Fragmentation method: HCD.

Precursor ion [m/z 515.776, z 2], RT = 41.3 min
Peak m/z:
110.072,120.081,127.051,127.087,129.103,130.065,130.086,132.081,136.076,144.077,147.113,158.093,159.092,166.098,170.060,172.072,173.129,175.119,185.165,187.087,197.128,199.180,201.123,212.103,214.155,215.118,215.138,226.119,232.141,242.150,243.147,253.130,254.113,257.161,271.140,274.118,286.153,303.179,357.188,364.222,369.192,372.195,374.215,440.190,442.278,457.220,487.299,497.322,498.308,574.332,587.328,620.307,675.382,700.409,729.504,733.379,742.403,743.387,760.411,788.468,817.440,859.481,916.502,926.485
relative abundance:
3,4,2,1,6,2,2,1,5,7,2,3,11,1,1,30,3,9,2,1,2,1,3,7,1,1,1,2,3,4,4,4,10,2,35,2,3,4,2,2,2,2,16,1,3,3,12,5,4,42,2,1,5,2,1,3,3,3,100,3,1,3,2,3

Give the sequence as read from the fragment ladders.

The neutral mass is 1029.537 Da for the 2+ precursor at m/z 515.776.

y-ion ladder, read starting at the C-terminus, from H2O plus a proton (19.018):
y1 175.119: +156.101 = R
y2 232.141: +57.022 = G
y3 303.179: +71.038 = A
y4 374.215: +71.036 = A
y5 487.299: +113.084 = L/I
y6 574.332: +87.033 = S
y7 760.411: +186.079 = W
y8 859.481: +99.070 = V
y9 916.502: +57.021 = G
From the final y ion to the full peptide (MH+): 114.04 = N

Take a proton (1.007) as the start and read the b series from the N-terminus:
b2 172.072: +171.065 = a gap that may be G + N (this step gives no order)
b3 271.140: +99.068 = V
b4 457.220: +186.080 = W

It matches NGVWSIAAGR, which is 1029.536 Da by calculation. The masses do not tell L from I, so that choice is not read from the ladders.

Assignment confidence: 99%
Identified fragments: 144.077: a2+, 158.093: y1-NH3+, 159.092: imm W, 172.072: b2+, 173.129: int SI-CO, 175.119: y1+, 201.123: int SI, 232.141: y2+, 243.147: a3+, 253.130: b3-H2O+, 254.113: b3-NH3+, 271.140: b3+, 274.118: int WS, 286.153: y3-NH3+, 303.179: y3+, 357.188: y4-NH3+, 372.195: y7-NH3++, 374.215: y4+, 440.190: b4-NH3+, 457.220: b4+, 487.299: y5+, 574.332: y6+, 742.403: y7-H2O+, 743.387: y7-NH3+, 760.411: y7+, 859.481: y8+, 916.502: y9+